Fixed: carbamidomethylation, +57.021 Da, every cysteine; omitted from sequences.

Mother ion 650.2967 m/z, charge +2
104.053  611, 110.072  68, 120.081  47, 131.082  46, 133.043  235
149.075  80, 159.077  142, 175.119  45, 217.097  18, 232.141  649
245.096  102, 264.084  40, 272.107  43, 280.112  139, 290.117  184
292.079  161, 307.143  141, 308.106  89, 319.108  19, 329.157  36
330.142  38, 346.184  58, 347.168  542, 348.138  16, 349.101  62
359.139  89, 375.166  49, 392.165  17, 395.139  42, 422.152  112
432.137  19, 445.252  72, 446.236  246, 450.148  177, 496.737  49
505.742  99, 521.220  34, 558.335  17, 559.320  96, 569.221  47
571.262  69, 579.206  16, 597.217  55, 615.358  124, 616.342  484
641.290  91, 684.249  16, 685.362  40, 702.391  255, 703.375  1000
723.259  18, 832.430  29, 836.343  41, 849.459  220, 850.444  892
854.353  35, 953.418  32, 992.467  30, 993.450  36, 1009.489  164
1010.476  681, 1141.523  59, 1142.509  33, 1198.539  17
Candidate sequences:
  TGMCFSGLVN[+0.9840]GR, 99%
Elemental formula: C53H86N16O18S2
Matched peaks: y1 +R 175.119, y2 +G 232.141, y3 +N[+0.9840] 347.168, y4 +V 446.236, y5 +L 559.320, y6 +G 616.342, y7 +S 703.375, y8 +F 850.444, y9 +C 1010.476, y9++ 505.742, y10 +M 1141.523, y10++ 571.262, y11 +G 1198.539, b2 +TG 159.077, b3 +M 290.117, b4 +C 450.148, b5 +F 597.217, b6 +S 684.249, b8 +GL 854.353, b9 +V 953.418, y3-H2O 329.157, y3-NH3 330.142, y7-H2O 685.362, y8-H2O 832.430, y9-H2O 992.467, y9-NH3 993.450, y9-H2O++ 496.737, b3-H2O 272.107, b4-H2O 432.137, b5-H2O 579.206, b7-H2O 723.259, b8-H2O 836.343, a2 131.082, a4 422.152, a5 569.221, precursor-H2O++ 641.290, internal MC-CO 264.084, internal CF-CO 280.112, internal MC 292.079, internal CF 308.106, internal GMC 349.101, internal CFS 395.139, immonium M 104.053, immonium F 120.081, immonium C(cam) 133.043

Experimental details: The sample derives from Homo sapiens. Sample conditions: strain: U2OS; material: cells; method: Q Exactive HF; fraction: F6. Proteolytic enzyme: trypsin. Ions fragmented via HCD.